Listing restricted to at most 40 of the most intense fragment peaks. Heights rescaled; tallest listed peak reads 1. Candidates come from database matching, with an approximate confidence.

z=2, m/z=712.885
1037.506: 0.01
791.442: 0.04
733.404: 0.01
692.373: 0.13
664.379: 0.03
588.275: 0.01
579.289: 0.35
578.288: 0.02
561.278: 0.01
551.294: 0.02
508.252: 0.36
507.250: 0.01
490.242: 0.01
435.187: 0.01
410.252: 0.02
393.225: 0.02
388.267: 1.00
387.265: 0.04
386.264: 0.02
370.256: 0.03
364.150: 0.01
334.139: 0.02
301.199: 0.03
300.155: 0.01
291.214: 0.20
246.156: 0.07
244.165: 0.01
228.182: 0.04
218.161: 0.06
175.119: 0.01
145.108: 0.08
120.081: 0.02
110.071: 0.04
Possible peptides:
1) [+144.1021]-TFDAIVMDPK[+144.1021] (99%)
PTMs: an iTRAQ 4-plex tag on the N-terminus and an iTRAQ 4-plex tag on K10; Elemental formula: C59[13C]6H105N13[15N]2O18S; Explained intensity: 90%; Backbone bonds with an ion: 8 of 9; Protein match: Protein disulfide-isomerase A4 (Pdia4, P08003); Protein's organism: Mus musculus
Matched peaks: 291.214 (y1); 388.267 (y2); 733.404 (y5); 246.156 (b1); 393.225 (b2); 508.252 (b3); 579.289 (b4); 692.373 (b5); 791.442 (b6); 1037.506 (b8); 370.256 (y2-H2O); 490.242 (b3-H2O); 561.278 (b4-H2O); 218.161 (a1); 551.294 (a4); 664.379 (a5); 300.155 (int. DAI); 334.139 (int. FDA); 120.081 (immonium F); 145.108 (whole tag)

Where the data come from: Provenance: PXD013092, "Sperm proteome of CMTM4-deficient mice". The sample was obtained from Mus musculus. Sample conditions: material: sperm; itraq mix: Cmtm4 knockout and wild type. Proteins were digested with trypsin. What were the spectra measured on? Q Exactive.